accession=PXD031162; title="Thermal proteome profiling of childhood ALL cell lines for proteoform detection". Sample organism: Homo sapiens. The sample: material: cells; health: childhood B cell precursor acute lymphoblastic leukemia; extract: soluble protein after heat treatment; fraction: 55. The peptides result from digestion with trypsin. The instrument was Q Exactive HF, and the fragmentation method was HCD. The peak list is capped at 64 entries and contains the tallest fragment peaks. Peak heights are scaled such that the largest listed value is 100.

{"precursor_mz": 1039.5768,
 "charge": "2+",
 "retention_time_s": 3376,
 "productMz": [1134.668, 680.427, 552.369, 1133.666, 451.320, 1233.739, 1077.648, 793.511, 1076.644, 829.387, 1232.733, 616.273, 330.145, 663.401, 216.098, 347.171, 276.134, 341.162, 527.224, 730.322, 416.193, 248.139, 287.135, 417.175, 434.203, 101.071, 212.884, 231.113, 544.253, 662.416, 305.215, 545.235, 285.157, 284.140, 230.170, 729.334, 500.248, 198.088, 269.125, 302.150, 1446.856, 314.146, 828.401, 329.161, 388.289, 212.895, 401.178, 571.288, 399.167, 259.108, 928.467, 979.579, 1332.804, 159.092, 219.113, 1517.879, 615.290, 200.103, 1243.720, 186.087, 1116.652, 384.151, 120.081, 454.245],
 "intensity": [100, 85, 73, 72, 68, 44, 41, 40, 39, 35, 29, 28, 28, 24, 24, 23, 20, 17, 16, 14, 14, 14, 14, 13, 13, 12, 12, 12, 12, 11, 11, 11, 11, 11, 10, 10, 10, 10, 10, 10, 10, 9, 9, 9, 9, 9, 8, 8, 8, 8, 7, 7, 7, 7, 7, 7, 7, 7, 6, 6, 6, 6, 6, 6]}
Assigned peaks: y1+ at 451.320, y2+ at 552.369, y3+ at 680.427, y4+ at 793.511, y6+ at 1076.644, y7+ at 1133.666, y8+ at 1232.733, b2+ at 276.134, b3+ at 347.171, b4+ at 434.203, y3-H2O+ at 662.416, y3-NH3+ at 663.401, b2-NH3+ at 259.108, b3-H2O+ at 329.161, b3-NH3+ at 330.145, b4-H2O+ at 416.193, b4-NH3+ at 417.175, b5-H2O+ at 544.253, b5-NH3+ at 545.235, b6-H2O+ at 615.290, b6-NH3+ at 616.273, b7-H2O+ at 729.334, b7-NH3+ at 730.322, b8-H2O+ at 828.401, b8-NH3+ at 829.387, a1+ at 101.071, a2+ at 248.139, AN internal at 186.087, SQ-H2O internal at 198.088, QA internal at 200.103, SQ internal at 216.098, FA internal at 219.113, ASQ-H2O internal at 269.125, PW internal at 284.140, ANV internal at 285.157, ASQ internal at 287.135, QAN internal at 314.146, GPW internal at 341.162, SQAN internal at 401.178, GPWI internal at 454.245, imm. F at 120.081, imm. W at 159.092, tag ion at 305.215, y6+ 13C at 1077.648, y7+ 13C at 1134.668, y8+ 13C at 1233.739
Best candidate: QFASQANVVGPWIQTK(+304.21)
Chance of being right: 0.99
Runners-up: nothing close
Monoisotopic mass: 2077.1281 Da; Error: +5.3 ppm; Explained intensity: 87%; Cleavages seen: 10 of 15; Stretches of unproven order: Q1-F2, Q5-V8, P11-W12